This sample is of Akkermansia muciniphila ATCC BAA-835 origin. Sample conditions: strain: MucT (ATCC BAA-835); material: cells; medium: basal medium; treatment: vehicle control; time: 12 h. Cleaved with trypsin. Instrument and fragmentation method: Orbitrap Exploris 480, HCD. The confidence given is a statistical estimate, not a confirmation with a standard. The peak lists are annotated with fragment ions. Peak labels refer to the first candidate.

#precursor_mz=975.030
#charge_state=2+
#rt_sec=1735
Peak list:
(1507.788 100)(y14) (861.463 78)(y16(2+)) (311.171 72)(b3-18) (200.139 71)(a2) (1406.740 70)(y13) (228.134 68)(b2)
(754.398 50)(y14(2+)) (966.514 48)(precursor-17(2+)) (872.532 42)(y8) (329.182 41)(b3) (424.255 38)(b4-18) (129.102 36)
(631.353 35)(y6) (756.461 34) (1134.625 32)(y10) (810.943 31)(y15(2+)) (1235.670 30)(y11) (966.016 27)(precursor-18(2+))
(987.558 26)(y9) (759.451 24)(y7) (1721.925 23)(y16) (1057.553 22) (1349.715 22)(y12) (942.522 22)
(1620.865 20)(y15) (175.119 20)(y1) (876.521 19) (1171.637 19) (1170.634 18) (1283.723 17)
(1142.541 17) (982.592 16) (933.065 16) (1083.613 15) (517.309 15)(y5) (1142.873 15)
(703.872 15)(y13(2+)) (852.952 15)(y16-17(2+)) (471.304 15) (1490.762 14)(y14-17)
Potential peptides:
1. NITITGNTFDLKNGTAIR [0.99]
Modified residues: none; Share of listed intensity explained: 78%; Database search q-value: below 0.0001; Order not fixed by the main ion series: N1-I2, G14-I17
Further peaks fit a co-eluting peptide: KVKVEIVGEPEKTSLLLDGEPAGTAVLK (3+, m/z 974.23): y8 at 756.461, y10 at 942.522, b9 at 982.592, y11 at 1057.553, y12 at 1170.634, y13 at 1283.723